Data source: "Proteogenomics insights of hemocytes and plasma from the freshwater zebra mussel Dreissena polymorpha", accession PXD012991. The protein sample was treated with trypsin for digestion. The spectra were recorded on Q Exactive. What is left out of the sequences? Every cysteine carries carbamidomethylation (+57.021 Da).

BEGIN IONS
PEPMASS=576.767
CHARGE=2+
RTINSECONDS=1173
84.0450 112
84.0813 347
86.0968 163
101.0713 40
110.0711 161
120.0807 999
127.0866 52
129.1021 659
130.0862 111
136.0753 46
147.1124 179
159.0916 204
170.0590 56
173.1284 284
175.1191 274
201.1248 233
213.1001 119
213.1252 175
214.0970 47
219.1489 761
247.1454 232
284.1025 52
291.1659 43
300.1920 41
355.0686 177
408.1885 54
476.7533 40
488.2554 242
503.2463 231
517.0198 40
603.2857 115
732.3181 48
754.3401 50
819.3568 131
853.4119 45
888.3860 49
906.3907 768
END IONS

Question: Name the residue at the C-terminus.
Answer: The residue is arginine (R).

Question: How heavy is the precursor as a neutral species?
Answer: The m/z less the proton mass (1.00728), all multiplied by 2, is 1151.519 Da.

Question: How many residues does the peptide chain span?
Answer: It has 10 residues.

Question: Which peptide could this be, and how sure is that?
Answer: FVSSEDANQR
Estimated probability: 99%

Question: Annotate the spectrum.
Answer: imm(E-H2O) (84.0450), imm(Q) (101.0713), imm(F) (120.0807), y1 (175.1191), a2 (219.1489), b2 (247.1454), y4 (488.2554), y5 (603.2857), y6 (732.3181), y7 (819.3568), y8-H2O (888.3860), y8 (906.3907)
Another precursor seems to contribute: SIVVHNPDGSK (2+), giving y1 (147.1124), b2 (201.1248), y3 (291.1659), b3 (300.1920), y5 (503.2463), y8 (853.4119)